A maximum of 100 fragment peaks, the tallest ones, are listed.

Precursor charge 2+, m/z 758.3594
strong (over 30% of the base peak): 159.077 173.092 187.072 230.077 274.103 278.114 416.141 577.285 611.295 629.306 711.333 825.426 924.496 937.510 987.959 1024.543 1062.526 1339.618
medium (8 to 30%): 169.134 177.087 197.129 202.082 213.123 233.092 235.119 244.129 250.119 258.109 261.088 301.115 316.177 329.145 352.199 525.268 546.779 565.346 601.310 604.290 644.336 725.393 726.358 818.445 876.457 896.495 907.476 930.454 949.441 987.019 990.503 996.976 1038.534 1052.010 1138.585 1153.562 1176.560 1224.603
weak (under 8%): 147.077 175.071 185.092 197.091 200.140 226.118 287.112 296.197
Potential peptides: {"YNITHPVVNDADAS": "confident"}
Calculated monoisotopic mass: 1514.7001 Da
Precursor mass error: +2.7 ppm
Intensity explained: 62%
Protein's organism: Mus musculus
Observed mass: 1514.704 Da
Assigned peaks:
y2-H2O 159.08
internal PV-CO 169.13
y2 177.09
internal DA 187.07
internal PV 197.13
internal ND-CO 202.08
internal ND 230.08
internal HP 235.12
a2 250.12
internal ADA 258.11
b2-NH3 261.09
y3-H2O 274.10
b2 278.11
internal PVV 296.20
internal NDA 301.12
internal VND 329.15
internal ITH 352.20
internal NDAD 416.14
internal PVVND 525.27
b10++ 577.29
a5 601.31
b11-NH3++ 604.29
b5-H2O 611.30
b5 629.31
b6 726.36
b7 825.43
a8 896.50
b8-NH3 907.48
b8 924.50
b9 1038.53
b10 1153.56
b11 1224.60
b12 1339.62

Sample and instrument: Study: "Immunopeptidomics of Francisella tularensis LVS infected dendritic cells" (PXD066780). Peptides analyzed as is, no protease digest. Instrument | Q Exactive.